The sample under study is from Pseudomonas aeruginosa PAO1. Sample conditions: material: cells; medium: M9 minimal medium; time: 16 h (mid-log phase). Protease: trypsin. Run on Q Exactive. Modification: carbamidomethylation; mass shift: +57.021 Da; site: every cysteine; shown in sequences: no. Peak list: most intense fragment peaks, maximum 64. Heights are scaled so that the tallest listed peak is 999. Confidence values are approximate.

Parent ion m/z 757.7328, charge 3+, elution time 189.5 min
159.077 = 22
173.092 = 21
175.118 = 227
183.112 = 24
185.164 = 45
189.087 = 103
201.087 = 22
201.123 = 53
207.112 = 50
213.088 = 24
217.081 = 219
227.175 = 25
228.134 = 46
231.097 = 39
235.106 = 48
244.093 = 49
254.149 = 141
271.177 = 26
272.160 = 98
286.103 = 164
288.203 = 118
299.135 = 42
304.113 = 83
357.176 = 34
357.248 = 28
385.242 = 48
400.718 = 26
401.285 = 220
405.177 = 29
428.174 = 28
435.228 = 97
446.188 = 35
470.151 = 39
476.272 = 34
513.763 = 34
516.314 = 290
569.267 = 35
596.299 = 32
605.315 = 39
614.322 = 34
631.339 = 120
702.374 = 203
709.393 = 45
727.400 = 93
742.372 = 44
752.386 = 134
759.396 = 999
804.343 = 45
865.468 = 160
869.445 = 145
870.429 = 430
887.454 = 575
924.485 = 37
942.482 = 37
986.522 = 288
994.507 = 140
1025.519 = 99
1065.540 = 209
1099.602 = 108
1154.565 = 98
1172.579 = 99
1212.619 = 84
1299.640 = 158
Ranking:
- LSALQDVGSATELVQGADDILR | 99%
Mods: none | Calculated mass: 2270.1754 Da | Explained intensity: 71% | Backbone bonds with an ion: 15 of 21 | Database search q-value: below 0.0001 | Source protein: Heme biosynthesis operon protein HemX (PA5258, Q9HTT7) | Organism: Pseudomonas aeruginosa
Marked peaks:
159.077 = 22 = int SA
173.092 = 21 = int AT
175.118 = 227 = y1
183.112 = 24 = b2-H2O
185.164 = 45 = n/a
189.087 = 103 = n/a
201.087 = 22 = n/a
201.123 = 53 = b2
207.112 = 50 = n/a
213.088 = 24 = int TE-H2O
217.081 = 219 = n/a
227.175 = 25 = int IL
228.134 = 46 = int VQ
231.097 = 39 = int TE
235.106 = 48 = n/a
244.093 = 49 = int QD
254.149 = 141 = b3-H2O
271.177 = 26 = y2-NH3
272.160 = 98 = b3
286.103 = 164 = n/a
288.203 = 118 = y2
299.135 = 42 = n/a
304.113 = 83 = n/a
357.176 = 34 = int LQD
357.248 = 28 = a4
385.242 = 48 = b4
400.718 = 26 = n/a
401.285 = 220 = y3
405.177 = 29 = n/a
428.174 = 28 = n/a
435.228 = 97 = y8-H2O 2+
446.188 = 35 = n/a
470.151 = 39 = n/a
476.272 = 34 = n/a
513.763 = 34 = n/a
516.314 = 290 = y4
569.267 = 35 = n/a
596.299 = 32 = n/a
605.315 = 39 = n/a
614.322 = 34 = n/a
631.339 = 120 = y5
702.374 = 203 = y6
709.393 = 45 = b7-H2O
727.400 = 93 = b7
742.372 = 44 = y7-NH3
752.386 = 134 = n/a
759.396 = 999 = y7
804.343 = 45 = n/a
865.468 = 160 = n/a
869.445 = 145 = y8-H2O
870.429 = 430 = y8-NH3
887.454 = 575 = y8
924.485 = 37 = b10-H2O
942.482 = 37 = b10
986.522 = 288 = y9
994.507 = 140 = n/a
1025.519 = 99 = b11-H2O
1065.540 = 209 = n/a
1099.602 = 108 = y10
1154.565 = 98 = b12-H2O
1172.579 = 99 = b12
1212.619 = 84 = n/a
1299.640 = 158 = n/a
Probable co-eluting peptide: SESFAELFEESLK/2 at m/z 758.36, with b2 217.081, b3 304.113, y4 476.272, y5 605.315, y7 865.468, y8 994.507, y9 1065.540, y11 1299.640